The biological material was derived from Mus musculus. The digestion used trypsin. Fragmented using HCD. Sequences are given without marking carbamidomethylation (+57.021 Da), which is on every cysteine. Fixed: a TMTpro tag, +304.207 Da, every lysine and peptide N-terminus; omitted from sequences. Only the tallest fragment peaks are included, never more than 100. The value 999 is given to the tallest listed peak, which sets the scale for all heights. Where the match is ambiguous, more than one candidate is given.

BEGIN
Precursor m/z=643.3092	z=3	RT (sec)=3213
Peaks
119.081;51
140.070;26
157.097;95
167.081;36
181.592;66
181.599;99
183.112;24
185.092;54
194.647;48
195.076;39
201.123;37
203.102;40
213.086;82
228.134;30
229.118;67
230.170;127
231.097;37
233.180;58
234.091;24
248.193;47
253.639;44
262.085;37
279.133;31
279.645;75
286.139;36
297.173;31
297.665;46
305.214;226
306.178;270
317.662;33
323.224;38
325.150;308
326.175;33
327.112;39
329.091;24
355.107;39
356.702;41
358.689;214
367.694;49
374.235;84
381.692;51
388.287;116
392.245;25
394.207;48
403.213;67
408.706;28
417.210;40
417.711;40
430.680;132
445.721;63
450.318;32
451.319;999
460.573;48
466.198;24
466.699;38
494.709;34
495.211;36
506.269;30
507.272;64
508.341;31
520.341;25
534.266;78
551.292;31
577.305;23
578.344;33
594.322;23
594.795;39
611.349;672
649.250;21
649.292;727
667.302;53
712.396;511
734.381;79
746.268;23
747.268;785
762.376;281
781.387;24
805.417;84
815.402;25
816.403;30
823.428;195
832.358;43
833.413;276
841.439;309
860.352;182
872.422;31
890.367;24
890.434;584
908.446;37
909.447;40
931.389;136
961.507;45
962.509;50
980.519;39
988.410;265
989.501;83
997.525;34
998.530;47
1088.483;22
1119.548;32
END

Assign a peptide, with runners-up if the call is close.
S(ph)CDLAGVETCK
Est. probability: 0.99

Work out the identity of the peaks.
m/z 157.097: internal-GV
m/z 201.123: internal-DL-CO
m/z 203.102: internal-ET-CO
m/z 213.086: internal-ET-H2O
m/z 228.134: internal-AGV
m/z 229.118: internal-DL
m/z 231.097: internal-ET
m/z 234.091: internal-TC-CO
m/z 262.085: internal-TC
m/z 286.139: internal-GVE
m/z 297.665: y2-NH3++
m/z 305.214: tag ion
m/z 306.178: y2++
m/z 356.702: y3++
m/z 451.319: y1
m/z 534.266: b2-H3PO4
m/z 594.322: y2-NH3
m/z 611.349: y2
m/z 649.292: b3-H3PO4
m/z 712.396: y3
m/z 747.268: b3
m/z 762.376: b4-H3PO4
m/z 823.428: y4-H2O
m/z 832.358: a4
m/z 833.413: b5-H3PO4
m/z 841.439: y4
m/z 860.352: b4
m/z 890.434: b6-H3PO4
m/z 931.389: b5
m/z 988.410: b6
m/z 989.501: b7-H3PO4
m/z 997.525: y6

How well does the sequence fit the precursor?
Theoretical m/z = 643.3099, thus error = -1.0 ppm.

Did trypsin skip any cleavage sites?
Count: 0.